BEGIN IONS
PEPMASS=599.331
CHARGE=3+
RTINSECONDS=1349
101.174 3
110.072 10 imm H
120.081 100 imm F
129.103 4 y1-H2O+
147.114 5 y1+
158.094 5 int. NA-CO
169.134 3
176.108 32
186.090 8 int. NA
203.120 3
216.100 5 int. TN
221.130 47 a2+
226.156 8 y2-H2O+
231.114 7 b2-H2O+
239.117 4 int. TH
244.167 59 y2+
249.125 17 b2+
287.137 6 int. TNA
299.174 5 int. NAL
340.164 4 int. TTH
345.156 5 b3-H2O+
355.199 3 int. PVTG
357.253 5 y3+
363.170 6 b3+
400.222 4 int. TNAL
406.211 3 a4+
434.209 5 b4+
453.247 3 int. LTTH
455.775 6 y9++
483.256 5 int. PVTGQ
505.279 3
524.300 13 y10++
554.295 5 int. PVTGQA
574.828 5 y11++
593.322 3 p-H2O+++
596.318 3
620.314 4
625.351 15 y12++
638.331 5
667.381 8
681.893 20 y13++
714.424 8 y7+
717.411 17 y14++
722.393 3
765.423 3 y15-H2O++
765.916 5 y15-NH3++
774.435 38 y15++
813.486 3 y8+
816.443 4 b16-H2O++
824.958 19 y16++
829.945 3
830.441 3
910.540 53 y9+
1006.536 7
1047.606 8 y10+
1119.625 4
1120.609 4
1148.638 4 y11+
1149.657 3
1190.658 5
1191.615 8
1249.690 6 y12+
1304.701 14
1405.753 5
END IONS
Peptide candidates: {"FTNALTTHPVTGQALPK": 0.99}
Molecular formula: C81H130N22O24
Calculated mass: 1794.9628 Da
Cleavages seen: 13 of 16
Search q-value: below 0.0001
Source protein: Aldehyde ferredoxin oxidoreductase (C3Y92_00790, A0A4V0YQC8)
Position in protein: 226-242
Measured neutral mass: 1794.971 Da
Order not fixed by the main ion series: T11-A14

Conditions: The proteins were cleaved with trypsin. The measurements used Orbitrap Exploris 480 as the mass spectrometer and HCD for fragmentation.